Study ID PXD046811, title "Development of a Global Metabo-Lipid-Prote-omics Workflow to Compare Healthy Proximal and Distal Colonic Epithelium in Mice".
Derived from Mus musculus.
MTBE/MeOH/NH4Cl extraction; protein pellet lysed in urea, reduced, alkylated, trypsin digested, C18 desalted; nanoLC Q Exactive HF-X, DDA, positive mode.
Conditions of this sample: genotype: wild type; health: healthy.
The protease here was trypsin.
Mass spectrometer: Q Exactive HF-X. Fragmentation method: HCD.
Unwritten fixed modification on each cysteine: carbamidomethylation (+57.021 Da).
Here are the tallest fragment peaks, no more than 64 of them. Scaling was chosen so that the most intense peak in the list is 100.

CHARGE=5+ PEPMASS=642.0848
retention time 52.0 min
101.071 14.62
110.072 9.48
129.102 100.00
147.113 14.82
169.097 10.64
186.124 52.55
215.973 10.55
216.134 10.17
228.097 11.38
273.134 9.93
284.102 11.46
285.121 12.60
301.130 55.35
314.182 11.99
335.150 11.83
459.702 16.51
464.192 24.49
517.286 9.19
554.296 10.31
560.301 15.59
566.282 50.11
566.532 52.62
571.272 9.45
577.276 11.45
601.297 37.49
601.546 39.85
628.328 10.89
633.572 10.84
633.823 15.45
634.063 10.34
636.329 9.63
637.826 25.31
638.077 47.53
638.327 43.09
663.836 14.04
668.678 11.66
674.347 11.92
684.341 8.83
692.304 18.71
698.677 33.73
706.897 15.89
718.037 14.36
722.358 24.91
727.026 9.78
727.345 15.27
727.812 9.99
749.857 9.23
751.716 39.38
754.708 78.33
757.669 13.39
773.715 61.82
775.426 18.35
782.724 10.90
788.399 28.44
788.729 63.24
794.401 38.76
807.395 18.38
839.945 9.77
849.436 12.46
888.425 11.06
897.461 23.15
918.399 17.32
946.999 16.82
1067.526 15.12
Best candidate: YHPTKEN[Deamidated]GGDRETFTHVCSAPEDIECR (confidence 45%)
Peaks accounted for: b2 at 301.130, y3 at 464.192, y5 at 692.304, y7 at 918.399, y7++ at 459.702, y2 at 335.150, y4 at 577.276, y12-H2O++ at 727.812, a2 at 273.134, imm H at 110.072